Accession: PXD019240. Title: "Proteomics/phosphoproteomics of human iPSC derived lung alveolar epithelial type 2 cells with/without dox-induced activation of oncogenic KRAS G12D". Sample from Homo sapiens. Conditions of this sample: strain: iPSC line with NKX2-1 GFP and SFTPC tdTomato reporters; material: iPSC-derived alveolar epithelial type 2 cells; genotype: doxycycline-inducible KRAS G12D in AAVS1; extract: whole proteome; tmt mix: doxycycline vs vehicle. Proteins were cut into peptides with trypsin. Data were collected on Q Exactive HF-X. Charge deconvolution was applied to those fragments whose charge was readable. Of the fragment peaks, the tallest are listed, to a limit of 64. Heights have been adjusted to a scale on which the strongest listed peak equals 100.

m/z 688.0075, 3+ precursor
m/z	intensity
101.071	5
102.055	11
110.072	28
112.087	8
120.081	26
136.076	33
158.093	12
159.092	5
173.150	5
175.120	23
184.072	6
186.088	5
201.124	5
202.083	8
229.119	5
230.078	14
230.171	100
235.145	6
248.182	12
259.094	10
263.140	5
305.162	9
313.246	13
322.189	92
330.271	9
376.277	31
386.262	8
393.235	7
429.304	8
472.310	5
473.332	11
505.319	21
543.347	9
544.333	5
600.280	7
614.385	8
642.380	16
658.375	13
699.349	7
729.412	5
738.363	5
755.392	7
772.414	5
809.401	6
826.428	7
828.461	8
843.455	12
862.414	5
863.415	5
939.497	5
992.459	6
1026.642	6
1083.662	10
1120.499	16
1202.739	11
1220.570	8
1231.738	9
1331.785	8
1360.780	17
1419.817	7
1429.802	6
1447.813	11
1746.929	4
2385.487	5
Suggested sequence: NDAK(tmt)NAVEEYVYDFR - high, 99%
PTMs: a TMT 6/10/11-plex tag on K4; Formula: C89[13C]4H137N22[15N]O30; Theoretical neutral mass: 2061.0006 Da; Error: +0.0 ppm; Bond coverage: 10 of 14; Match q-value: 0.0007; Protein: Heat shock 70 kDa protein 4L (HSPA4L, O95757)
What each peak is: 230.171: tag ion, 322.189: y2, 136.076: Y immonium, 120.081: F immonium, 175.120: y1, 1120.499: y8, 230.078: b2, 658.375: b4, 158.093: y1-NH3, 843.455: b6, 102.055: E immonium, 305.162: y2-NH3, 543.347: int(AK(tmt)N), 614.385: int(AK(tmt)NA), 112.087: R-NH3 immonium, 202.083: a2, 826.428: b6-NH3, 755.392: b5-NH3, 699.349: y5, 600.280: y4, 863.415: y6+i, 862.414: y6, 544.333: int(DAK(tmt)), 772.414: b5